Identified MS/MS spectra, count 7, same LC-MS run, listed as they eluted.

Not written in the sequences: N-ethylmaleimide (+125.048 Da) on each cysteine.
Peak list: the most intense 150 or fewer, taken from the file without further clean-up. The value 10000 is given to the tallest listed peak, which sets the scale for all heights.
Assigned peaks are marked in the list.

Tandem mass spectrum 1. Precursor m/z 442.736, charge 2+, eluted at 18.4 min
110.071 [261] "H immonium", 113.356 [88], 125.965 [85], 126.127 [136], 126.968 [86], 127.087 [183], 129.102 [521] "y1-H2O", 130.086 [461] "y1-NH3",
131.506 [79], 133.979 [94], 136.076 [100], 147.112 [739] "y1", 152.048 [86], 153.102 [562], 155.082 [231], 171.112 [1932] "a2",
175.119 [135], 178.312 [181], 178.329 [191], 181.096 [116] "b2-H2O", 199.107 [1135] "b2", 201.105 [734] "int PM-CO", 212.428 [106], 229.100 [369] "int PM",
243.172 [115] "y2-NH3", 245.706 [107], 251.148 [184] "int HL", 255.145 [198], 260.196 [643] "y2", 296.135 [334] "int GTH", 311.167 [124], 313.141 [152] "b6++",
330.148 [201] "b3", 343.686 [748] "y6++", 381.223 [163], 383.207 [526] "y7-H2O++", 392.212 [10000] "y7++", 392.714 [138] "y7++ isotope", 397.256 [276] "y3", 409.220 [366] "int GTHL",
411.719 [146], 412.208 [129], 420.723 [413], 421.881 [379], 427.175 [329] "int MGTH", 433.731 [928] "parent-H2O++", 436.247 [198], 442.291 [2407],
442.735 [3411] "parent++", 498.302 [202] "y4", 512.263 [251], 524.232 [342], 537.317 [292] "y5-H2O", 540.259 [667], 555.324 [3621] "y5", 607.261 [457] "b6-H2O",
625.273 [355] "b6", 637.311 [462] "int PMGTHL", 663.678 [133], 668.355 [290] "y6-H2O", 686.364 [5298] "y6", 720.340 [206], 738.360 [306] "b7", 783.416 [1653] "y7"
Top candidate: TPMGTHLK - 99%

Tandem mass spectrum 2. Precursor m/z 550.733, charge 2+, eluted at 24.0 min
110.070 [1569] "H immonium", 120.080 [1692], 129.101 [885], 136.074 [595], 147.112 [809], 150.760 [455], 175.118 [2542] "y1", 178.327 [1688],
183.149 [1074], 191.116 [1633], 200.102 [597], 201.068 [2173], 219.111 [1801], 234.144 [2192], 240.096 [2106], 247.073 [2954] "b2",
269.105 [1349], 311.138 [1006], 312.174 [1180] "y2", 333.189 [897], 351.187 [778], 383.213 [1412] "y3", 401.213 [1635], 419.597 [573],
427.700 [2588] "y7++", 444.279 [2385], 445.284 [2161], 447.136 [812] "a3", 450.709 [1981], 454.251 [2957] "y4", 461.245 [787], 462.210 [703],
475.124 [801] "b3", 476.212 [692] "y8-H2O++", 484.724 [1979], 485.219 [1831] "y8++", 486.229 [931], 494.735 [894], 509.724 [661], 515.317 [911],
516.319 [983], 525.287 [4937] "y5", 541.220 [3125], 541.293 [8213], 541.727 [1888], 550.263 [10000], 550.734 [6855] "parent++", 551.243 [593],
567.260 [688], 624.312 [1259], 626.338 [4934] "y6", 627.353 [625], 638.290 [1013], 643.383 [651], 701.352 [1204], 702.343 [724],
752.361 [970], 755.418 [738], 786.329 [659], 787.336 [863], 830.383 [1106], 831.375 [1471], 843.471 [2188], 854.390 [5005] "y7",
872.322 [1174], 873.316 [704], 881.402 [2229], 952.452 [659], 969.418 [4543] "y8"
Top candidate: MDCTAAAHR - 99%

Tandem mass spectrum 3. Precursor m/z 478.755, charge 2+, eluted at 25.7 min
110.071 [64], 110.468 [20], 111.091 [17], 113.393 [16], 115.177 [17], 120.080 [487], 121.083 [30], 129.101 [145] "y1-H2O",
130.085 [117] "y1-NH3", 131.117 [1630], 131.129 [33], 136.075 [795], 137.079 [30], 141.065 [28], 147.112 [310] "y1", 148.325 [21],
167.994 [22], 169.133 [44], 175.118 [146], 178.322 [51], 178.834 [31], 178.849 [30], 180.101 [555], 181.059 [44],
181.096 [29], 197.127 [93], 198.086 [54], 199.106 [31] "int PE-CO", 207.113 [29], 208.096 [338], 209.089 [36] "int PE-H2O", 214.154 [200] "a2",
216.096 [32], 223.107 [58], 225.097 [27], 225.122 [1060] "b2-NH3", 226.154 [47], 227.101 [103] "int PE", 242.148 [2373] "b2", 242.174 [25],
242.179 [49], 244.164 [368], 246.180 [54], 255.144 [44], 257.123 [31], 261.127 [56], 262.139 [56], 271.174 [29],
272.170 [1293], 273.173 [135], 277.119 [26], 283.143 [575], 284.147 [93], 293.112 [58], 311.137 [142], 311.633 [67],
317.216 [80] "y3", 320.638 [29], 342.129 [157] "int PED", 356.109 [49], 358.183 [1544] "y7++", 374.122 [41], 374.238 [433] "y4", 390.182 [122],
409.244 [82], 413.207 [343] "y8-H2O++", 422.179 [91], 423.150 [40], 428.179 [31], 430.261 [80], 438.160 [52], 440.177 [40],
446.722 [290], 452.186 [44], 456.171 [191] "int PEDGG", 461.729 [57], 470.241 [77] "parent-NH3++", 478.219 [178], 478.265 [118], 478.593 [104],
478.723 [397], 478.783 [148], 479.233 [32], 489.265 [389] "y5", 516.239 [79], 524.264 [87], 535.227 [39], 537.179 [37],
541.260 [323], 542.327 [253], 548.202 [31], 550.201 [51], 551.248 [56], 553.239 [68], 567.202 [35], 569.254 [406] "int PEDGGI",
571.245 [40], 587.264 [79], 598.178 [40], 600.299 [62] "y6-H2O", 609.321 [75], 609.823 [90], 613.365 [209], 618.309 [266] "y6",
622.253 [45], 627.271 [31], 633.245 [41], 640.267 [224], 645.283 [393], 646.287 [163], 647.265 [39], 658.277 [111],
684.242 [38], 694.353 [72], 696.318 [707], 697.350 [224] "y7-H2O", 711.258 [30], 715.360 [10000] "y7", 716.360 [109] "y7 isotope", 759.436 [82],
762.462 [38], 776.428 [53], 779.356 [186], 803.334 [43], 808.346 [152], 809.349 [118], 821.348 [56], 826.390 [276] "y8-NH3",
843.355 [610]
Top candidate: LQPEDGGIK - 99%
Further peaks fit a co-eluting peptide: IM[+15.9949]GDDYVK, 2+, precursor 478.72. Ions: 246.18 = y2; 261.13 = b2; 409.24 = y3; 548.20 = b5; 696.32 = y6; 711.26 = b6; 843.36 = y7

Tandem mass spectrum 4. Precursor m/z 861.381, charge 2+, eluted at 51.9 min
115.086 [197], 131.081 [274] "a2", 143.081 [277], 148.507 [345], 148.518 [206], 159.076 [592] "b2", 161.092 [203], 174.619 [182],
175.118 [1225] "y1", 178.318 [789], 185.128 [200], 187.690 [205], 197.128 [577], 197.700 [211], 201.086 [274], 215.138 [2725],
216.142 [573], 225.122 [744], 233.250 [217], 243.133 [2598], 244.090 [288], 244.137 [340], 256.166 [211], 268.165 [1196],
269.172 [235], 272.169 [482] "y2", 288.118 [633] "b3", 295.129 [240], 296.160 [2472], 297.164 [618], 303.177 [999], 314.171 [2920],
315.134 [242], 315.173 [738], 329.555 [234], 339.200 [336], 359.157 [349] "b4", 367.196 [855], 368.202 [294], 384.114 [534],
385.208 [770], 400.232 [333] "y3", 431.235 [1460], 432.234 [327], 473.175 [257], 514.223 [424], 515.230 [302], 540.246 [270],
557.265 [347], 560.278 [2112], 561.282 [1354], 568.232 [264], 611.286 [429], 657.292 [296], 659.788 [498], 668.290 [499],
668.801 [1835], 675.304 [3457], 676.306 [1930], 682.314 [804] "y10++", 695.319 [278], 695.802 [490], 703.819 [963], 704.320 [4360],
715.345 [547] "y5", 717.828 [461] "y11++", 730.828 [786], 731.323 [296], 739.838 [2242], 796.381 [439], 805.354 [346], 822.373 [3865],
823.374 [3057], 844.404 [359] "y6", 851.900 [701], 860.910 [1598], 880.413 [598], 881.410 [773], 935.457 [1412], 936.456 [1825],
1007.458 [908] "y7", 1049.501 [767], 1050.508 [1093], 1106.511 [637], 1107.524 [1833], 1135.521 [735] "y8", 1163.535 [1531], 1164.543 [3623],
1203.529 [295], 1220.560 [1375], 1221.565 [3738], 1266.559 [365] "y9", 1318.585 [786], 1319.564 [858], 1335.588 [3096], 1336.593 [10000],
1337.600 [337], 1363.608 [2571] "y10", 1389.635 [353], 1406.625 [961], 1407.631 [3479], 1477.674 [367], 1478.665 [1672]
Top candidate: SAEAPMQYEWEQPR - 90%

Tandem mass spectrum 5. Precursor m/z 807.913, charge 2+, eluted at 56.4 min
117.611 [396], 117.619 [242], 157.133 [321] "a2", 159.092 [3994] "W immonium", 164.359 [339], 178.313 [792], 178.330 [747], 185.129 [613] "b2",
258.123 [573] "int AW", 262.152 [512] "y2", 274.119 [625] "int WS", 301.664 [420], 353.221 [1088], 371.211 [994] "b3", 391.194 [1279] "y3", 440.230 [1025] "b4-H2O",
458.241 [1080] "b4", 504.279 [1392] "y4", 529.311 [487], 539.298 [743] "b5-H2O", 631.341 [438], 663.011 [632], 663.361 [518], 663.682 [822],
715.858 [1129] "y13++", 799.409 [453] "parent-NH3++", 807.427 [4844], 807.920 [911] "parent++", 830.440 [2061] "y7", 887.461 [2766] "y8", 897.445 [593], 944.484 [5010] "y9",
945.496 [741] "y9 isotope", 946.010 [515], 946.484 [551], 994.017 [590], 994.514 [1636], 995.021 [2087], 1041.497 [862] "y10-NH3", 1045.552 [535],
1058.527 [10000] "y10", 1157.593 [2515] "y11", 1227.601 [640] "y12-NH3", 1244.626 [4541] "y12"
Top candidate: IAWSVNGGPTQIESR - 99%

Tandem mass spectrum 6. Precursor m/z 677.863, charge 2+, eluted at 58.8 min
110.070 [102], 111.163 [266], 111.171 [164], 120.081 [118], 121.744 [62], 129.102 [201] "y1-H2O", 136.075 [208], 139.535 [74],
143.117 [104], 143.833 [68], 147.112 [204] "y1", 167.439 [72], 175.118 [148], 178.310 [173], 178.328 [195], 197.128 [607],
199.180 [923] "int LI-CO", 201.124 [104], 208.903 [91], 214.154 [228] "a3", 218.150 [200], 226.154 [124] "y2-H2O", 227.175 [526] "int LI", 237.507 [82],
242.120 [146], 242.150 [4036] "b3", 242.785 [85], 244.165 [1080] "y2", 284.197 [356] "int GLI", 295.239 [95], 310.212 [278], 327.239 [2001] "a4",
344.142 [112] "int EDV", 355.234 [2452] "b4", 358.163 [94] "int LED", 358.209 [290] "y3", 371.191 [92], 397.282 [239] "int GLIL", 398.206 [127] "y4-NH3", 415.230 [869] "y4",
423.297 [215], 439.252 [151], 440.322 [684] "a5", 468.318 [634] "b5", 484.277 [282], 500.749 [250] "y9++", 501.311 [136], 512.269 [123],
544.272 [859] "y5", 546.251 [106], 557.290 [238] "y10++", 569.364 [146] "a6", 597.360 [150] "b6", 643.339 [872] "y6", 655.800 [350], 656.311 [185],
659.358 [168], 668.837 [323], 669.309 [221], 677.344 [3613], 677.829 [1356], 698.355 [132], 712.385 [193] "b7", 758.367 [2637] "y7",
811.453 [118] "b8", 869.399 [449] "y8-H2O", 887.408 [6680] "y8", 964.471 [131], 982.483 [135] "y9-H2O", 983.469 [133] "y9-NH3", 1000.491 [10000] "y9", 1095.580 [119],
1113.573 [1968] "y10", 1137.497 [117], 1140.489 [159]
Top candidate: AGLILEDVEGNPK - 99%

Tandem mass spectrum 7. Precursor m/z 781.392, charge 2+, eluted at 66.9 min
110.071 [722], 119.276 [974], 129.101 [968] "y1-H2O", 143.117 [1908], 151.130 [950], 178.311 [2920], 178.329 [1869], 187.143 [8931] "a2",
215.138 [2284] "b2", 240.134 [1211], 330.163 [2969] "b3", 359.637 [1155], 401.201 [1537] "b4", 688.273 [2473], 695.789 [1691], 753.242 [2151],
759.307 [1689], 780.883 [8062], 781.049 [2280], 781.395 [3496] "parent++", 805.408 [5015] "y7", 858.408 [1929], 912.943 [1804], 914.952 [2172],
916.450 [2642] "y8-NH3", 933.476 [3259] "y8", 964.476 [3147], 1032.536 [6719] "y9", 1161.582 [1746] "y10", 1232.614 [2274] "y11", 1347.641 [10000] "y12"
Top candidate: TIDAEVQGEMLDLK - 90%

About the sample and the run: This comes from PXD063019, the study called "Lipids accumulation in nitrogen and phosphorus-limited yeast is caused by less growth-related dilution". The study's record names Yarrowia lipolytica and Rhodotorula toruloides. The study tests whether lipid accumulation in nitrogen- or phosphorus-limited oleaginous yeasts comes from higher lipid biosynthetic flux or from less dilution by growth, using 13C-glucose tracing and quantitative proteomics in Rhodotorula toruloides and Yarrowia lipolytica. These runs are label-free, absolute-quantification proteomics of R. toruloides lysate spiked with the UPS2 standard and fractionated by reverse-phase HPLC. The sample: strain: IFO0880; material: cells; method: label-free data-dependent acquisition, Orbitrap Fusion Lumos. The digest was prepared with trypsin. Ion dissociation was performed by HCD.